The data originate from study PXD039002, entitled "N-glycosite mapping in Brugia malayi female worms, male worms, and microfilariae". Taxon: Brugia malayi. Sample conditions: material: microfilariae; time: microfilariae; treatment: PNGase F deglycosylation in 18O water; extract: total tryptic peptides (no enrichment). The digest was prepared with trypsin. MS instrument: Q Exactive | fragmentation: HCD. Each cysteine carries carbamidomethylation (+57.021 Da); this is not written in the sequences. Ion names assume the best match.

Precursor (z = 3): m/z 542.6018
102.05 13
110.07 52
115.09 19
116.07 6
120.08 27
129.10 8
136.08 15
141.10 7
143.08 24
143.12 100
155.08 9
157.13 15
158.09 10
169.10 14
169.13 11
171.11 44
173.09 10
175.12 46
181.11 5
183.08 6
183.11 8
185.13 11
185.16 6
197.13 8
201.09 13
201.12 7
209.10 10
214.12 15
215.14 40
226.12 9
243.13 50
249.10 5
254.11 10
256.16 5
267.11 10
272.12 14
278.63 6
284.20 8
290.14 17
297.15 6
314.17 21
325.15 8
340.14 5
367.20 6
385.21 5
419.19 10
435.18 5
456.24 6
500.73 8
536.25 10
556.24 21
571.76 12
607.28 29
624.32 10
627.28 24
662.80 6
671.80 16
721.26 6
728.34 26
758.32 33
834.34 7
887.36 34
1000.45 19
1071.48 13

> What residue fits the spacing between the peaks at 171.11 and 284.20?
Subtraction gives 113.09, which matches the residue mass of leucine or isoleucine (L/I) (113.08).

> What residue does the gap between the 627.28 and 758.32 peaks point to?
The distance between the peaks is 131.04, which fits the residue mass of methionine (M), 131.04.

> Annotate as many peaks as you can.
175.12 (y1 +R) | 290.14 (y2 +D) | 419.19 (y3 +E) | 556.24 (y4 +H) | 278.63 (y4²⁺) | 627.28 (y5 +A) | 758.32 (y6 +M) | 887.36 (y7 +E) | 1000.45 (y8 +L) | 500.73 (y8²⁺) | 1071.48 (y9 +A) | 536.25 (y9²⁺) | 571.76 (y10²⁺ +A) | 607.28 (y11²⁺ +A) | 671.80 (y12²⁺ +E) | 728.34 (y13²⁺ +L) | 171.11 (b2 +AV) | 284.20 (b3 +L) | 158.09 (y1-NH3) | 435.18 (y7-H2O²⁺) | 662.80 (y12-H2O²⁺) | 143.12 (a2) | 115.09 (internal AA-CO) | 143.08 (internal AA) | 157.13 (internal AL-CO) | 173.09 (internal EA-CO) | 181.11 (internal AH-CO) | 183.08 (internal EA-H2O) | 185.13 (internal AL) | 201.09 (internal EA) | 209.10 (internal AH) | 214.12 (internal AAA) | 215.14 (internal LE-CO) | 243.13 (internal LE) | 249.10 (internal HE-H2O) | 254.11 (internal EAA-H2O) | 256.16 (internal AAL) | 267.11 (internal HE) | 272.12 (internal EAA) | 314.17 (internal LEA) | 340.14 (internal MAH) | 385.21 (internal LEAA) | 102.05 (imm(E)) | 110.07 (imm(H))

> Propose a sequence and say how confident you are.
1. AVLEAAALEMAHEDR (high)

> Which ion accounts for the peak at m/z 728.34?
The signal at m/z 728.34 corresponds to y13²⁺, namely the last 13 residues (LEAAALEMAHEDR), charge 2+.